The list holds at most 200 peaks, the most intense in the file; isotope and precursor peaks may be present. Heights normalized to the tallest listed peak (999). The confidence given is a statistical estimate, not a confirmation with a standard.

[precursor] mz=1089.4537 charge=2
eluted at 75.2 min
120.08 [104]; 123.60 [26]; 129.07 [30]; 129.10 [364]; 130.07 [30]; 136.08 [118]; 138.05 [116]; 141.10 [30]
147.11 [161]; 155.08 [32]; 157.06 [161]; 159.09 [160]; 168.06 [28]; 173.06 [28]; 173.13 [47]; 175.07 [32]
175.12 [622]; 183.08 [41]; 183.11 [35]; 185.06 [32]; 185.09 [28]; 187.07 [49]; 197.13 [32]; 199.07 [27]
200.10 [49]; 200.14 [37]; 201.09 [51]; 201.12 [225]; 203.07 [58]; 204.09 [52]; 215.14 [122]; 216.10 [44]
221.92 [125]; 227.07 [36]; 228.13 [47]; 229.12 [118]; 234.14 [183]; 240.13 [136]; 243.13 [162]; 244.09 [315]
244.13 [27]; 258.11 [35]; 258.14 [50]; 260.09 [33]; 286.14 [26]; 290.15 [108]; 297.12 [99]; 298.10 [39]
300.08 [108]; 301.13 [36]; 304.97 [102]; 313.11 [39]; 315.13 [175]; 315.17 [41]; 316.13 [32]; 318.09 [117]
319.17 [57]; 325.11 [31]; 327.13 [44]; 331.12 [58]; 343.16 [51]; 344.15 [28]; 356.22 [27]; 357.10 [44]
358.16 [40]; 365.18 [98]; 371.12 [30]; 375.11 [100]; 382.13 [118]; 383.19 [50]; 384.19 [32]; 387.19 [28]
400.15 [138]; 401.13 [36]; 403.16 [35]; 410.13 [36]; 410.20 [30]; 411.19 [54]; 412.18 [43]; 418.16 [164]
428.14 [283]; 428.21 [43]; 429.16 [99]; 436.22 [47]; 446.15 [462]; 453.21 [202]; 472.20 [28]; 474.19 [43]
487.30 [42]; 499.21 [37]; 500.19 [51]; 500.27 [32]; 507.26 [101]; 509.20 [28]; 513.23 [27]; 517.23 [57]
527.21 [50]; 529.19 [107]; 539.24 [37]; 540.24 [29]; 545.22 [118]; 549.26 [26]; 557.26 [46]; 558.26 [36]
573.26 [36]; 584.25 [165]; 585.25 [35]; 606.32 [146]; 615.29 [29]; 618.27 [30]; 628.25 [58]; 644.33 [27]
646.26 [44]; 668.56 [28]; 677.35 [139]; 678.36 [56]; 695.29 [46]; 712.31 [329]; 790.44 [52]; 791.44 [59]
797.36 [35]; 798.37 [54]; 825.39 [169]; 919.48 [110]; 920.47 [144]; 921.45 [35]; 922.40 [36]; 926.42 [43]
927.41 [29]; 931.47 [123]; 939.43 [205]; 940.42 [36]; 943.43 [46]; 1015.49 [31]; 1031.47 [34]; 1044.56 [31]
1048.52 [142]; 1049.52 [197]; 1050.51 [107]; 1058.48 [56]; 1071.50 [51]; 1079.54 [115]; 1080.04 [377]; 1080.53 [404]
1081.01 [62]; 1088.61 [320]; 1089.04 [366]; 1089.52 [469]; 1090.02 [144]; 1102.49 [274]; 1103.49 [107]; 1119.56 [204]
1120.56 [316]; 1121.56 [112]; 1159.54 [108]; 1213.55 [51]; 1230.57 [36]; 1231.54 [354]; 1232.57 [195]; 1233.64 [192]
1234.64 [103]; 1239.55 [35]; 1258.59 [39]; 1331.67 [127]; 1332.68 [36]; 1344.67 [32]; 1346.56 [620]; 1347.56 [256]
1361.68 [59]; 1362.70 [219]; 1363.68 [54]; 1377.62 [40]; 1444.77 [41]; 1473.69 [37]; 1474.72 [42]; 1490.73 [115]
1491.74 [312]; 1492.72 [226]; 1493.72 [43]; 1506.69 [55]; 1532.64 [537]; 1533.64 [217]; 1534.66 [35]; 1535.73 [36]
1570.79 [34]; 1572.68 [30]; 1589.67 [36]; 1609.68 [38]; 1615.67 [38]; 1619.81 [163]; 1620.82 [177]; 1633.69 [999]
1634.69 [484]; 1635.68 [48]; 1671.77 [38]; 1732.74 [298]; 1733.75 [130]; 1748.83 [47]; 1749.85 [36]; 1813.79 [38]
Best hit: N[Deamidated]SDGAVTWDEYNIQMYDR, 99%
Matched intensity: 42%
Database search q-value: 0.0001
Protein: Reticulocalbin-2 (Rcn2, Q8BP92)
Position in protein: 115-132
Organism: Mus musculus
Measured neutral mass: 2176.893 Da
Fragment annotation:
- 1633.69: y12
- 175.12: y1
- 1346.56: y10
- 1532.64: y11
- 1634.69: y12 M+1
- 446.15: b5
- 1231.54: y9
- 712.31: y5
- 244.09: internal-DGA
- 1732.74: y13
- 428.14: b5-H2O
- 1102.49: y8
- 1347.56: y10 M+1
- 201.12: internal-VT
- 1533.64: y11 M+1
- 939.43: y7
- 453.21: y3
- 825.39: y6
- 584.25: y4
- 418.16: a5
- 159.09: W immonium
- 1733.75: y13 M+1
- 545.22: b6
- 136.08: Y immonium
- 318.09: b3
- 300.08: b3-H2O
- 290.15: y2
- 1103.49: y8 M+1
- 375.11: b4
- 628.25: b7-H2O
- 203.07: b2
- 331.12: internal-SDGA
- 343.16: internal-DGAV
- 527.21: b6-H2O
- 228.13: internal-NI
- 173.13: internal-VT-CO
- 695.29: y5-NH3
- 357.10: b4-H2O
- 646.26: b7
- 1615.67: y12-H2O
- 200.14: internal-NI-CO
- 922.40: y7-NH3
- 585.25: y4 M+1
- 183.11: internal-VT-H2O
- 260.09: internal-SDG
- 175.07: a2
- 185.06: b2-H2O
- 129.07: internal-GA
- 618.27: a7
- 173.06: internal-DG

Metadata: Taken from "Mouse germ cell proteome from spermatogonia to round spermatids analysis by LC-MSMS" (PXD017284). The sample comes from Mus musculus. Recorded for this sample: material: male germ cells; fraction: fraction 1. Digestion was done with trypsin. Peptides were fragmented with HCD and the spectra were recorded on Q Exactive HF.